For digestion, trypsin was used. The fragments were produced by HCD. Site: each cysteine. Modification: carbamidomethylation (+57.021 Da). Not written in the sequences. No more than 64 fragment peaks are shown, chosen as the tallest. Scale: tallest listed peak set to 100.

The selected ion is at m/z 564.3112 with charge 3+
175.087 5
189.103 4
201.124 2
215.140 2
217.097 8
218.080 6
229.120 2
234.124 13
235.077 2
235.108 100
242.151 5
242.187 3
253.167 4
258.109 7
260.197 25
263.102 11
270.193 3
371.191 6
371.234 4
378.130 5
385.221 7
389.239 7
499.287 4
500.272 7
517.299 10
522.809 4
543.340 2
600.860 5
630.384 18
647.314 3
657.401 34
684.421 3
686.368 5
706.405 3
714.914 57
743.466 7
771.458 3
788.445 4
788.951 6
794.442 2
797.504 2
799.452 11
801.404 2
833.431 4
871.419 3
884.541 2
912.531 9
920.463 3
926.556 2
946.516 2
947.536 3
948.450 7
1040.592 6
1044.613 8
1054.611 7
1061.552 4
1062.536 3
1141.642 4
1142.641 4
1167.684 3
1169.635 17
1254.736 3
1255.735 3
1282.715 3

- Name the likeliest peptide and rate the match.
  N[Deamidated]FDLRPGFIIQELK
ID confidence: high, 99%

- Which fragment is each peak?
  DL-CO internal = 201.124, DL internal = 229.120, a2 = 235.108, IQ internal = 242.151, y2-H2O = 242.187, QE internal = 258.109, y2 = 260.197, b2 = 263.102, LR internal = 270.193, IQE internal = 371.191, y3-H2O = 371.234, b3 = 378.130, DLR internal = 385.221, y3 = 389.239, y4-H2O = 499.287, y4-NH3 = 500.272, y4 = 517.299, y9^2 = 522.809, y10^2 = 600.860, y5 = 630.384, b5 = 647.314, y11^2 = 657.401, y12-NH3^2 = 706.405, y12^2 = 714.914, y6 = 743.466, y13^2 = 788.445, y13^2 M+1 = 788.951, a8 = 920.463, b8 = 948.450, y9 = 1044.613, b9 = 1061.552

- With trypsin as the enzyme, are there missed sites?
  The peptide contains none.